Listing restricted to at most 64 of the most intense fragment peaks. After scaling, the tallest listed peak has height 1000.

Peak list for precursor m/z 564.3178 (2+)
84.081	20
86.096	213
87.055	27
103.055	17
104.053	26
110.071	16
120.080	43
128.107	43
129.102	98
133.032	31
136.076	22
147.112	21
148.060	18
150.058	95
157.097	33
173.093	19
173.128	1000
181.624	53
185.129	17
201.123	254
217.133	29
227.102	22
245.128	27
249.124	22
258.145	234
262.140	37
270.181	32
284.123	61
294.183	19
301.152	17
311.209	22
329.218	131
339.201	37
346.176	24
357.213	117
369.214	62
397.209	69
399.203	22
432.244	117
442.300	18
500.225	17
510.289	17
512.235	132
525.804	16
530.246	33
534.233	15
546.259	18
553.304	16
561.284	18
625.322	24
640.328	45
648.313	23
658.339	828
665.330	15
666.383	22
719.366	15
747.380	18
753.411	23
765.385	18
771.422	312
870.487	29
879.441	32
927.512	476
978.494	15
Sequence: SIGVIPEGIDK
Confidence in the match: very high
Mods: none
Calculated monoisotopic mass: 1126.6234 Da
Precursor error: -2.1 ppm
Intensity explained: 81%
Bonds covered: 9 of 10
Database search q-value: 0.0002
Neutral mass: 1126.621 Da
Termini: one end was not made by the enzyme
Order taken from the database: S1-I2
Identified fragments: 173.13 = a2, 658.34 = y6, 927.51 = y9, 771.42 = y7, 201.12 = b2, 258.15 = b3, 86.10 = immonium L/I, 512.24 = internal-PEGID, 329.22 = a4, 357.21 = b4, 432.24 = y4, 129.10 = y1-H2O, 397.21 = internal-IPEG, 284.12 = internal-PEG, 640.33 = y6-H2O, 339.20 = b4-H2O, 262.14 = y2, 157.10 = internal-GV, 270.18 = internal-IGV, 870.49 = y8, 753.41 = b8, 227.10 = internal-PE, 147.11 = y1, 84.08 = immonium K-NH3, 561.28 = y5

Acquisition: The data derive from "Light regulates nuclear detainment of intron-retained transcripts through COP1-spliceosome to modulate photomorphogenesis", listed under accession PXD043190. The biological material was derived from Arabidopsis thaliana. Recorded for this sample: genotype: DCS2 overexpression (YFP tag); treatment: immunoprecipitation bait DCS2 (YFP tag). Cleaved with trypsin. The spectra come from Orbitrap Fusion, and fragmentation was by HCD.